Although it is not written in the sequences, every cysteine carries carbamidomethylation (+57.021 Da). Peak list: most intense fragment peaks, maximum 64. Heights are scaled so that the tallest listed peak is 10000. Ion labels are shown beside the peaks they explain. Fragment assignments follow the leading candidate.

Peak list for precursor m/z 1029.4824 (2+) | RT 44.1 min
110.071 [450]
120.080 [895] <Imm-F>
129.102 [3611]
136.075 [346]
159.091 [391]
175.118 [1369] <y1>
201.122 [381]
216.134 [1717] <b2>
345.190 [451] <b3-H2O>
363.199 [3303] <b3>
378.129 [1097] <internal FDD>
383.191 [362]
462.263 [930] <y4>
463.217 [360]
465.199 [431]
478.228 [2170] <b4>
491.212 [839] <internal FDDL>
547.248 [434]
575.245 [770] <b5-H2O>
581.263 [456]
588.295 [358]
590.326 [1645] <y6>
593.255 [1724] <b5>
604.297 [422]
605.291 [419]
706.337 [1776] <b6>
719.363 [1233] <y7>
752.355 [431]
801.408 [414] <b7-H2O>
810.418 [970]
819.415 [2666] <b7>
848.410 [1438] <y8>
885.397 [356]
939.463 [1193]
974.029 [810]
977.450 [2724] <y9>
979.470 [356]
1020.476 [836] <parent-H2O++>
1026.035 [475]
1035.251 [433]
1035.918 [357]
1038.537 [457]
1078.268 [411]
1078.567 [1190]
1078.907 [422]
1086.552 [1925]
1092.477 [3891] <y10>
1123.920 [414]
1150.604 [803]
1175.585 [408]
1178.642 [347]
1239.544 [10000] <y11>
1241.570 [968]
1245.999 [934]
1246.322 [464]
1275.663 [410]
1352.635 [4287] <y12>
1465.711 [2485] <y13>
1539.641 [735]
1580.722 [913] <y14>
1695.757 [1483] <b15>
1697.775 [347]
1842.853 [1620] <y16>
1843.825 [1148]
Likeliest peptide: SKFDDLIFDEEEGAVSTR (confidence 99%)
PTMs: none
Theoretical neutral mass: 2056.9589 Da
Error: -4.2 ppm
Bond coverage: 14 of 17
Source protein: Acetyl-coenzyme A thioesterase (ACOT12, Q8WYK0)
Protein positions: 162-179
Taxon: Homo sapiens
Measured neutral mass: 2056.950 Da
Order taken from the database: S1-K2, G13-A14, S16-T17

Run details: The biological source of the sample is Homo sapiens. Fragmentation mode: HCD.